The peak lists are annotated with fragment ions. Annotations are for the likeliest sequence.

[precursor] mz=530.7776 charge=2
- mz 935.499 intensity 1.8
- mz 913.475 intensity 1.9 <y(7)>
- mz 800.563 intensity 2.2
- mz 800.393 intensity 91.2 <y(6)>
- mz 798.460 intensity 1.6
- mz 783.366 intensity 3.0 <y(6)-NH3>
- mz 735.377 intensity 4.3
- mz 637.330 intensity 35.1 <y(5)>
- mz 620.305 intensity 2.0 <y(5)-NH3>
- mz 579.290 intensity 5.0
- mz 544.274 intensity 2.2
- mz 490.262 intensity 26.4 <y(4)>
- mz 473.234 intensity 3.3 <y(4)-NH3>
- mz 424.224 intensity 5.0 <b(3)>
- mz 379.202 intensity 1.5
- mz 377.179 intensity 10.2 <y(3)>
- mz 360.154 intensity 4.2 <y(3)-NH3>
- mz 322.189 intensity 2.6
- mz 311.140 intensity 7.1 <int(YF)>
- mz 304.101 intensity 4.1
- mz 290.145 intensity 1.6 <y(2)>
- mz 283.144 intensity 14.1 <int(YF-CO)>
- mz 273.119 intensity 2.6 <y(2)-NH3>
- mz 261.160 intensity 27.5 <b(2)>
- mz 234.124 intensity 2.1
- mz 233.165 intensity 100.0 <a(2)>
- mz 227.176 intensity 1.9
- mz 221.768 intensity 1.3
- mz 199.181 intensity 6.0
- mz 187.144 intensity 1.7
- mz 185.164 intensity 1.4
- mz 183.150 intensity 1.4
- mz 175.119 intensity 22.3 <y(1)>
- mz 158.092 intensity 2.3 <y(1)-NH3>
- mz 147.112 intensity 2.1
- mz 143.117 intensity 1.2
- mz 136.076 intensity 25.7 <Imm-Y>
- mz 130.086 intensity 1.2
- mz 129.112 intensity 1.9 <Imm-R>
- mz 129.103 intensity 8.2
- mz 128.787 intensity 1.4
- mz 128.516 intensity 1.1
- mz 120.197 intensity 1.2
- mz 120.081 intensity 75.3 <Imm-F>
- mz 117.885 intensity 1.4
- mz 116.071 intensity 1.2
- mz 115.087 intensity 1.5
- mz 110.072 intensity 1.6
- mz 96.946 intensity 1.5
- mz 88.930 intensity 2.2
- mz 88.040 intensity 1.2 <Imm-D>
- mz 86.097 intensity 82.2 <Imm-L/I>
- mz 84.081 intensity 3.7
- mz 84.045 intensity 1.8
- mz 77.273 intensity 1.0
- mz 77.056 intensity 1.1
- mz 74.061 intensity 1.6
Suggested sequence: FIYFLSDR, 0.99
Molecular formula: C52H73N11O13; Calculated monoisotopic mass: 1059.5389 Da; Matched intensity: 88%; Bonds covered: 7 of 7; Order taken from the database: none

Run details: Material from Maribacter sp. MAR_2009_72 was analysed. Sample conditions: strain: MAR_2009_72 (DSM 29384); material: cells; medium: HaHa_100V with 0.3 g/L casamino acids; treatment: galactose; dose: 2 g/L; time: harvest at OD600 0.25. The digest was prepared with trypsin. The fragmentation method was HCD, and the measurements were made on Q Exactive HF.